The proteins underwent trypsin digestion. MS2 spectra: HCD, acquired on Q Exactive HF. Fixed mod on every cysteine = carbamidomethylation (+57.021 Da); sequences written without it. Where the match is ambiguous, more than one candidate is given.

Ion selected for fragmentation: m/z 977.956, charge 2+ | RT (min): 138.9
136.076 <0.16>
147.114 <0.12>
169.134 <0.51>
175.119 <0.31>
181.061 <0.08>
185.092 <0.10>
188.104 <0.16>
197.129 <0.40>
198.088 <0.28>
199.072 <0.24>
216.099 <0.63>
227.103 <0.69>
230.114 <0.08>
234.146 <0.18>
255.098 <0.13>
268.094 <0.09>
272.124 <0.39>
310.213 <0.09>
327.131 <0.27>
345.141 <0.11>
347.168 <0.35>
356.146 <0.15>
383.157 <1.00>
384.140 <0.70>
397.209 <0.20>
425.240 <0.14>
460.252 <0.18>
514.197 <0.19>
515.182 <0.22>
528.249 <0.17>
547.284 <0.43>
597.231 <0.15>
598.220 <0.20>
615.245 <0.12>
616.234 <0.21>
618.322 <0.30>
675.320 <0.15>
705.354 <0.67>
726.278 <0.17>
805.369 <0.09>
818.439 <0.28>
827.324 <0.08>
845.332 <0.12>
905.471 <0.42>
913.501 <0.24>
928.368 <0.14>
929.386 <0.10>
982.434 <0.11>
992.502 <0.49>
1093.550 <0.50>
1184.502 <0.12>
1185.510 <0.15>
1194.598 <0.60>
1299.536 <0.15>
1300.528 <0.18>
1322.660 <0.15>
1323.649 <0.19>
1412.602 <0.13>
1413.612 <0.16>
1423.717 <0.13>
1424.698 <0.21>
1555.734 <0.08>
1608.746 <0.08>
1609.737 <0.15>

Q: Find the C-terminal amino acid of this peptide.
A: Residue: arginine (R).

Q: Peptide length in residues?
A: 18 residues.

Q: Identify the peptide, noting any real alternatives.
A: [Acetyl]-DIQM[Oxidation]TQSTSSLSASLGDR (confident)

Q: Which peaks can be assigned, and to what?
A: 175.119 [y(1)], 347.168 [y(3)], 460.252 [y(4)], 547.284 [y(5)], 618.322 [y(6)], 705.354 [y(7)], 818.439 [y(8)], 845.332 [b(7)-NH3], 905.471 [y(9)], 992.502 [y(10)], 1093.550 [y(11)], 1608.746 [b(15)], 1609.737 [b(15) iso1]